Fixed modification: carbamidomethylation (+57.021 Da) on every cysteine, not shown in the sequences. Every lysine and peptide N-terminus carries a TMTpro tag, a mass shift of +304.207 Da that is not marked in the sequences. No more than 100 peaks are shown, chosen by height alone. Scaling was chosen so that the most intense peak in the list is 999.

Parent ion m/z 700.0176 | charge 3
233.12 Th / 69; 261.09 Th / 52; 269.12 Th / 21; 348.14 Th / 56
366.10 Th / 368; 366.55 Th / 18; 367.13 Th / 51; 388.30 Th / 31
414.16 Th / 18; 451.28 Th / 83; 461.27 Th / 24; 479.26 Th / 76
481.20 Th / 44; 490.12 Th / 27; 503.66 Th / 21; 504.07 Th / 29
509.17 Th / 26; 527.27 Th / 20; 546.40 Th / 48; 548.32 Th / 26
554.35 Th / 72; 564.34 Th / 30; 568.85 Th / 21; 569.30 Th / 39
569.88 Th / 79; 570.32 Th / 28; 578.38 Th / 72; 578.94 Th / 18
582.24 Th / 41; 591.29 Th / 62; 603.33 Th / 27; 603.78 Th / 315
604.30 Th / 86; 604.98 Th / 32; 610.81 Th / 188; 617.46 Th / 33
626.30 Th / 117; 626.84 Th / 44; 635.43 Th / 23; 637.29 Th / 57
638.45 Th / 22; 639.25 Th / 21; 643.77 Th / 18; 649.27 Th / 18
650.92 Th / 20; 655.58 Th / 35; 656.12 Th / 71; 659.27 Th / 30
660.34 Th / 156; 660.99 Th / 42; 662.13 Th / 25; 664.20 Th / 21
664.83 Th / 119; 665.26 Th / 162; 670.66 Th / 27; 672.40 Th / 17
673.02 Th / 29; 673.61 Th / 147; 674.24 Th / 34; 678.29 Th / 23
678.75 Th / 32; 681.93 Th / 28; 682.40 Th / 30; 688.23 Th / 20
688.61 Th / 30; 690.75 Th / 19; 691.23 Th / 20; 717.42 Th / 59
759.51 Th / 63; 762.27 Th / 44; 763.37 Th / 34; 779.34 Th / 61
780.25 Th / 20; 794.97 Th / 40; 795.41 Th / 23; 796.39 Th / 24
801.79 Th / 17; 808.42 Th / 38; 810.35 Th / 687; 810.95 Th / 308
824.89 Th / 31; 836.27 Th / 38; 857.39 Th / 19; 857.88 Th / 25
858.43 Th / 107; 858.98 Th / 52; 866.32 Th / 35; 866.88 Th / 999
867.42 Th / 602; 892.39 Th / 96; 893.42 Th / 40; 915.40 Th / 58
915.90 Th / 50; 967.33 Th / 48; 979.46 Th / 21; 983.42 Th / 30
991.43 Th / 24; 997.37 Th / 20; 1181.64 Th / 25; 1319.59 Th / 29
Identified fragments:
269.12 y2 +YS
366.10 y3 +P
479.26 y4 +L
665.26 y5 +W
779.34 y6 +N
892.39 y7 +L
991.43 y8 +V
564.34 b3 +DGS
979.46 b7
603.78 b9^2 +QV
1319.59 b10 +L
660.34 b10^2
810.35 b12^2 +NW
866.88 b13^2 +L
915.40 b14^2 +P
348.14 y3-H2O
762.27 y6-NH3
858.43 b13-H2O^2 or b13-NH3^2
780.25 y6 isotope
893.42 y7 isotope
Best match: DGSQASEQVLNWLPYS
P(correct): 90%
Next best: none found
Mods: only the fixed ones
Molecular formula: C87[13C]7H141N21[15N]2O31
Theoretical neutral mass: 2097.0339 Da
Mass error: -1.4 ppm
Share of listed intensity explained: 45%
Protein match: Uncharacterized protein (KY5_6405c, A0A291QIZ3)
Location: 56-71
Taxon: Streptomyces formicae
Termini: one end was not made by the enzyme

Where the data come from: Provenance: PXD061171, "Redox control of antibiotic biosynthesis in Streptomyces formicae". Origin (species): Streptomyces formicae. Recorded for this sample: material: whole-cell biomass; medium: SFM agar; time: 5 days growth. Proteolysis was carried out with trypsin. The mass spectrometer used was Orbitrap Eclipse, with CID as the fragmentation method. Low-resolution MS/MS; allow 0.5 m/z on fragment masses.